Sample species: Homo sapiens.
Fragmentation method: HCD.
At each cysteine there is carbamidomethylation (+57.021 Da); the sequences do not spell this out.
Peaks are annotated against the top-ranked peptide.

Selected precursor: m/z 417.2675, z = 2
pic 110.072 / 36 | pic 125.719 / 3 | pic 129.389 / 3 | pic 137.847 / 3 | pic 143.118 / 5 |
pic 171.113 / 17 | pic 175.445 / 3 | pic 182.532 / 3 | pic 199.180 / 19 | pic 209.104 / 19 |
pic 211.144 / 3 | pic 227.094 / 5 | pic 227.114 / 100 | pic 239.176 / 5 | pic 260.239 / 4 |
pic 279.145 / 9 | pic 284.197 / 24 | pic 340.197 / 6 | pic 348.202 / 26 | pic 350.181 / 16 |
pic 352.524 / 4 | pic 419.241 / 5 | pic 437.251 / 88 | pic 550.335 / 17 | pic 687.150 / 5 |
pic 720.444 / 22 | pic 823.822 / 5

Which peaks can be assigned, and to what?
227.114 -> y2, 437.251 -> y4, 110.072 -> imm(H), 348.202 -> int. PIH, 284.197 -> b3, 720.444 -> y7, 209.104 -> y2-H2O, 550.335 -> y5, 171.113 -> b2, 340.197 -> y3, 419.241 -> y4-H2O, 143.118 -> a2, 211.144 -> int. IP

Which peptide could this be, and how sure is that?
LGLIPIHA
ID confidence: 0.99